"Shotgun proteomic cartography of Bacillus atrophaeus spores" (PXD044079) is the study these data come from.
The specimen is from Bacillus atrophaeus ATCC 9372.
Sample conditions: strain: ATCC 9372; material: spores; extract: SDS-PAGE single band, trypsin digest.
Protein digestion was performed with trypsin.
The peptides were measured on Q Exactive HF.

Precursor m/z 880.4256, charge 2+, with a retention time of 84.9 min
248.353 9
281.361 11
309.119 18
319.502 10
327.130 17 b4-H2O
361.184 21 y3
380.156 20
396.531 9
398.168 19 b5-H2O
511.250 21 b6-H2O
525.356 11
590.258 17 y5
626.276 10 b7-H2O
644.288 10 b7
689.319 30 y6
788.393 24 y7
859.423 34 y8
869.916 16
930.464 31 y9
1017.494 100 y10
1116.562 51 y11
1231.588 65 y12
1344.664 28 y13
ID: EAGSALDVSAAVVNDEGR
Match confidence: very high, 99%
Modified residues: none
Theoretical neutral mass: 1758.8384 Da
Error: -1.0 ppm
Explained intensity: 82%
Bonds covered: 10 of 17
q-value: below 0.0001
Protein match: histidine kinase (BATR1942_12335, A0ABM5LZR2)
Protein positions: 70-87
Protein's organism: Bacillus atrophaeus